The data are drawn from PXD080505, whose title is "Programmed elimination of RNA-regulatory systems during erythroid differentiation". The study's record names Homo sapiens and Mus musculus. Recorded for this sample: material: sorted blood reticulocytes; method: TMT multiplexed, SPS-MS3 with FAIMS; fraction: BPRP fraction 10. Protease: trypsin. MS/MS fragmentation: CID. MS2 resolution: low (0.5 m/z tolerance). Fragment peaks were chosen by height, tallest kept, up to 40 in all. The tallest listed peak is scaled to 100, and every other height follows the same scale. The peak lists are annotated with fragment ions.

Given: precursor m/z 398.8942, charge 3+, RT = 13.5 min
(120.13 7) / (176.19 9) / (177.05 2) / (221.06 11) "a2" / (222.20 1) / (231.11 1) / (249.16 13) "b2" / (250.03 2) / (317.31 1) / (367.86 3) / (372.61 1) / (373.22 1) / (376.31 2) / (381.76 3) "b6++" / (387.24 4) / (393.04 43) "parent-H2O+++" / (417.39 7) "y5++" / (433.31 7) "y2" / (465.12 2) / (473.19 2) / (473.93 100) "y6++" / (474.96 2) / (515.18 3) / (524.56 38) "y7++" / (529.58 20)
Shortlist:
#1 FTLRDEGK(+229.16) (99%)
Chemical formula: C50[13C]4H88N13[15N]O16
Precursor mass error: +0.0 ppm
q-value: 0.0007
Neutral mass: 1193.661 Da
Order not shown by the fragments: R4-E6, G7-K8